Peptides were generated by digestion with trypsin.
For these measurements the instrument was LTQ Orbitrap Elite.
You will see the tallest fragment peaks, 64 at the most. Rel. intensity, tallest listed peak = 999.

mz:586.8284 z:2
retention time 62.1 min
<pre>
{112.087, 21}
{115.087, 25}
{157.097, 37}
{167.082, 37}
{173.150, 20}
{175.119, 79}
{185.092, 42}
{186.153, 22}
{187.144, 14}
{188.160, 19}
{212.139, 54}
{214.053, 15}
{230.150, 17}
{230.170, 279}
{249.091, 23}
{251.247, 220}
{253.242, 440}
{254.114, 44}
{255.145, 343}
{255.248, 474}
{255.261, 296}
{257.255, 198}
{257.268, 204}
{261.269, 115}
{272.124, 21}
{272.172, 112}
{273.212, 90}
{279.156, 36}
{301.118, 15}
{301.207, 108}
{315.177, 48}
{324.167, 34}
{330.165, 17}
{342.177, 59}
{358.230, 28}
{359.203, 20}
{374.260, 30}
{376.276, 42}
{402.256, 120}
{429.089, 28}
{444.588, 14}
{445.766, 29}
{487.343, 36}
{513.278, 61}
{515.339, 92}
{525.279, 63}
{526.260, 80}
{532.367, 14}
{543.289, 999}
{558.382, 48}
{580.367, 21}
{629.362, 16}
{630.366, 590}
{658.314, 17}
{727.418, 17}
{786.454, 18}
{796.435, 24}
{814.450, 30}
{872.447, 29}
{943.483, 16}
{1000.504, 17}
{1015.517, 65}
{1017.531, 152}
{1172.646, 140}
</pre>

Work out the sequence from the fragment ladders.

The precursor sits at m/z 586.8284 with charge 2+, so the neutral mass is 1171.642 Da.

y series, read from the C-terminus, starting from water plus a proton (19.018):
y1 175.119: +156.101 = R
y2 272.172: +97.053 = P
y3 359.203: +87.031 = S
y5 543.289: +184.086 = a gap that may be P + S (this step gives no order)
y6 658.314: +115.025 = D
y8 872.447: +214.133 = a gap that may be L/I + T (this step gives no order)
Subtracting the last y ion from MH+: 300.20 = A with the terminal +229.16

b ions: N-terminus first, starting mass one proton (1.007):
b1 301.207: +300.200 = A with the terminal +229.16
b2 402.256: +101.049 = T
b3 515.339: +113.083 = L/I
b4 630.366: +115.027 = D
b5 727.418: +97.052 = P
b6 814.450: +87.032 = S
How far from the last b ion to MH+ minus water? 340.19 = a gap that this step does not resolve

It matches (+229.16)-ATLDPSSPR, which is 1171.640 Da by calculation. Note that the steps do not separate L from I.

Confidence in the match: secure, 99%
Labelled peaks: 112.087: imm R-NH3; 157.097: internal PS-CO; 167.082: internal PS-H2O; 175.119: y1; 185.092: internal PS; 230.170: cleaved tag; 254.114: internal PSS-H2O; 255.145: y2-NH3; 272.124: internal PSS; 272.172: y2; 273.212: a1; 301.207: b1; 330.165: internal TLD; 342.177: y3-NH3; 359.203: y3; 374.260: a2; 402.256: b2; 487.343: a3; 515.339: b3; 525.279: y5-H2O; 526.260: y5-NH3; 543.289: y5; 630.366: b4; 658.314: y6; 727.418: b5; 786.454: a6; 796.435: b6-H2O; 814.450: b6; 872.447: y8; 1172.646: parent